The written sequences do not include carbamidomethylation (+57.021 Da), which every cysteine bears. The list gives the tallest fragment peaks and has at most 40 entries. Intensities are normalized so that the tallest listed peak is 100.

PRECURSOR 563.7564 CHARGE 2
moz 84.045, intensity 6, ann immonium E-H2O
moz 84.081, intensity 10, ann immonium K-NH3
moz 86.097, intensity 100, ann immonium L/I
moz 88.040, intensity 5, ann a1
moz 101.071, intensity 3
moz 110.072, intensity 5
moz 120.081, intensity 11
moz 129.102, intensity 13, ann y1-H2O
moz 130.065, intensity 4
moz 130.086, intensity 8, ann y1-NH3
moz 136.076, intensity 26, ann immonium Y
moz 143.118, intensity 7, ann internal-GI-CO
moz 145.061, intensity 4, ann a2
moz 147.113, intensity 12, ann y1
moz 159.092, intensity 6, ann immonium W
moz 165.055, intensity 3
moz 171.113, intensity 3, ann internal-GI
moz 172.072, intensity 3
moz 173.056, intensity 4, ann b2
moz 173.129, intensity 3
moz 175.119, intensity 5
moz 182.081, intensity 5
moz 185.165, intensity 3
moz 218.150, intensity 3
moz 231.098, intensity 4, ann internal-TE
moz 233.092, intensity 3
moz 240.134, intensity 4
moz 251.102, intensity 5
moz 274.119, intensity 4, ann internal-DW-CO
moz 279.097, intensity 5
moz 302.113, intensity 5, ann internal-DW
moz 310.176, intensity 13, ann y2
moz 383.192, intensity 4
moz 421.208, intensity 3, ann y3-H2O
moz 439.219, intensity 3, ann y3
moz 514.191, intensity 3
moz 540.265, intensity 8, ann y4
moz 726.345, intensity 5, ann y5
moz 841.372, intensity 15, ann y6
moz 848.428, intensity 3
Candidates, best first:
1) DGIDWTEYK	near certain
PTMs: none
Calculated mass: 1125.4979 Da
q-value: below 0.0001
Precursor neutral mass: 1125.498 Da
Residues whose order the peaks leave open: D1-G2

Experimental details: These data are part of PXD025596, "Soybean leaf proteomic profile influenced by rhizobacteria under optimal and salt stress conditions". The specimen is from Glycine max. Recorded for this sample: material: leaf; setting: growth chamber, vermiculite; time: 28 days after planting. Digested with trypsin. Instrument used: Q Exactive HF.